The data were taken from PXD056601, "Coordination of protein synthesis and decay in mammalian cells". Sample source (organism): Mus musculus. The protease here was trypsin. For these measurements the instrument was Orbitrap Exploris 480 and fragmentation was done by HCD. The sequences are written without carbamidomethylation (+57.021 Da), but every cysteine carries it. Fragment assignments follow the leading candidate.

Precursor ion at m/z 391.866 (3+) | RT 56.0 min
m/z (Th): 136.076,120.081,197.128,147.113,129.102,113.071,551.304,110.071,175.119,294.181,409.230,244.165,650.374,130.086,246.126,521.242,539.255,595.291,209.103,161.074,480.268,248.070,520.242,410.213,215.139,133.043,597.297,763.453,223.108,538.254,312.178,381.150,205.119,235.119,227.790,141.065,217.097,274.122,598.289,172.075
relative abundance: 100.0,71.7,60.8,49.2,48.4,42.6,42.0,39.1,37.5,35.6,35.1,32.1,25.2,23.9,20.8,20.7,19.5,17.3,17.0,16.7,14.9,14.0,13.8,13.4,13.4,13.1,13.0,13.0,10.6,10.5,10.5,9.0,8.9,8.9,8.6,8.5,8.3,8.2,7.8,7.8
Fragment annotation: 136.076 is Y immonium; 551.304 is y5; 110.071 is H immonium; 175.119 is y1; 409.230 is y3; 650.374 is y6; 480.268 is y4; 133.043 is C(cam) immonium; 763.453 is y7; 223.108 is a2; 312.178 is y2; 205.119 is y3++
Top hit: YSCLVAAPHR
Est. probability: 99%
Modifications: only the fixed ones
Formula: C51H80N16O14S
Calculated mass: 1172.5761 Da
Explained intensity: 36%
Bonds covered: 7 of 9
Protein: DNA-directed RNA polymerase I subunit RPA43 (Polr1f, Q78WZ7)
Organism: Mus musculus
Measured neutral mass: 1172.576 Da
Residues whose order the peaks leave open: Y1-C3